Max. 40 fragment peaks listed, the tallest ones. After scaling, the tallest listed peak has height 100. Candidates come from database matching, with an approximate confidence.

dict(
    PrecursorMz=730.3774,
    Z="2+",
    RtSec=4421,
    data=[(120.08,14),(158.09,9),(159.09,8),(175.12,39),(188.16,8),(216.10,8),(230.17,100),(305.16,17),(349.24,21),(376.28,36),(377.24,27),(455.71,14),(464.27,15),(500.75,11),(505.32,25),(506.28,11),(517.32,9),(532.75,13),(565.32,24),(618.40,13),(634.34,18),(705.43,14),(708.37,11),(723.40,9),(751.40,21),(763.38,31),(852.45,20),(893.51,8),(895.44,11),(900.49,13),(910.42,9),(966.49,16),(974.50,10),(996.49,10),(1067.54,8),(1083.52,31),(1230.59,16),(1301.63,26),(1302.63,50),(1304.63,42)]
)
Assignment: [+229.1629]-FSTWTNTAFR (99%)
Mods: a TMT 6/10/11-plex tag on the N-terminus
Precursor error: -3.8 ppm
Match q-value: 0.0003
Precursor neutral mass: 1458.740 Da
Peak identities: 175.12 y1, 895.44 y7, 996.49 y8, 1083.52 y9, 377.24 b1, 464.27 b2, 565.32 b3, 751.40 b4, 852.45 b5, 966.49 b6, 1067.54 b7, 158.09 y1-NH3, 305.16 y2-NH3, 349.24 a1, 723.40 a4, 120.08 F immonium, 159.09 W immonium, 230.17 whole tag

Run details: Sample from Drosophila melanogaster. Digestion was done with trypsin. Acquisition details: instrument Orbitrap Fusion, fragmentation HCD.